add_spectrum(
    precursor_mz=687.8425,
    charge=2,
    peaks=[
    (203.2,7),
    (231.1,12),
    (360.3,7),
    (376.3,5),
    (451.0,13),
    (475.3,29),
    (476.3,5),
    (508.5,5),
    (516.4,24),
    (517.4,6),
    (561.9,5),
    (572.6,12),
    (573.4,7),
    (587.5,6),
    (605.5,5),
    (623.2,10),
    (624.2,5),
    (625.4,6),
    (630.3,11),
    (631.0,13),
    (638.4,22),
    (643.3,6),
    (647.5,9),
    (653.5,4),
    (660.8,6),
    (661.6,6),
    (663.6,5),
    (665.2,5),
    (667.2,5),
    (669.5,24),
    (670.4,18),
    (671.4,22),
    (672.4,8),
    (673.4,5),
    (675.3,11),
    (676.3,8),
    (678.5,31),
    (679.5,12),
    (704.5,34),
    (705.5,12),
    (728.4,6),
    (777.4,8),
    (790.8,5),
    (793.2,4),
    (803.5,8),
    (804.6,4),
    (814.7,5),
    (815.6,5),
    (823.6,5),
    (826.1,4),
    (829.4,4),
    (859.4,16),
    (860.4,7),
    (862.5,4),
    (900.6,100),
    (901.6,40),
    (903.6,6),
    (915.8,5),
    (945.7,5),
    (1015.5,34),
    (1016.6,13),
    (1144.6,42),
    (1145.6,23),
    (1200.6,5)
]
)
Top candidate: VMEDPVGMDILR, probability 0.99
Bonds covered: 9 of 11
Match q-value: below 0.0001
Stretches of unproven order: D9-L11
Fragment annotation:
900.6,y8
1144.6,y10
901.6,y8 iso1
704.5,y6
1015.5,y9
678.5,precursor-18^2
475.3,b4
516.4,y4
1145.6,y10 iso1
671.4,b6
638.4,y11^2
859.4,b8
1016.6,y9 iso1
451.0,y8^2
231.1,b2
705.5,y6 iso1
630.3,y5-17
647.5,y5
672.4,b6 iso1
803.5,y7
360.3,b3
860.4,b8 iso1
203.2,a2
517.4,y4 iso1
728.4,b7
508.5,y9^2
1200.6,b11
476.3,b4 iso1
804.6,y7 iso1

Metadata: Organism: Magallana gigas. Sample conditions: material: gill mitochondria; extract: phosphoprotein-enriched mitochondrial proteins. The digestion used trypsin. Fragment tolerance: 0.5 m/z.